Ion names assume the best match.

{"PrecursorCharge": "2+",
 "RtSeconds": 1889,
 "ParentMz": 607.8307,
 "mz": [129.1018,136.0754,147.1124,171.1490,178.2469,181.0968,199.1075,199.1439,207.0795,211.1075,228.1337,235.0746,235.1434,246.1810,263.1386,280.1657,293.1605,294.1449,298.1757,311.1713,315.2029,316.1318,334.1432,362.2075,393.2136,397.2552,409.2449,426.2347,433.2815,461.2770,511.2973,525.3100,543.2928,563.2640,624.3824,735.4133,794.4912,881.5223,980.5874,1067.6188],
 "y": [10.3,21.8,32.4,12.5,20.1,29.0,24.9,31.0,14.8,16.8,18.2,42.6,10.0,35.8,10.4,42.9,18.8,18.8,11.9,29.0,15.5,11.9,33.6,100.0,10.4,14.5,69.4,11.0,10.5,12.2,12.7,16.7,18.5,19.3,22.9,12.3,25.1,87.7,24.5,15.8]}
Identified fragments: 147.1124 y1 +K; 397.2552 y3 +HL; 511.2973 y4 +N; 624.3824 y5 +I; 794.4912 y7 +GI; 881.5223 y8 +S; 980.5874 y9 +V; 1067.6188 y10 +S; 235.0746 b2 +M(ox)S; 334.1432 b3 +V; 129.1018 y1-18; 525.3100 y10-18^2+; 316.1318 b3-18; 207.0795 a2
Possible sequences:
1) M(ox)SVSGIINHLK (confident, 99%)
Chemical formula: C52H91N15O16S; Monoisotopic mass: 1213.6489 Da; Precursor error: -1.7 ppm; Backbone bonds with an ion: 8 of 10; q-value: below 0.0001

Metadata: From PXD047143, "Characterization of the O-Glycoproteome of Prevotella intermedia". In terms of species, the sample is from Prevotella intermedia ATCC 25611 = DSM 20706. Sample conditions: strain: ATCC 25611. For digestion, trypsin was used. Instrument used: Orbitrap Fusion Lumos.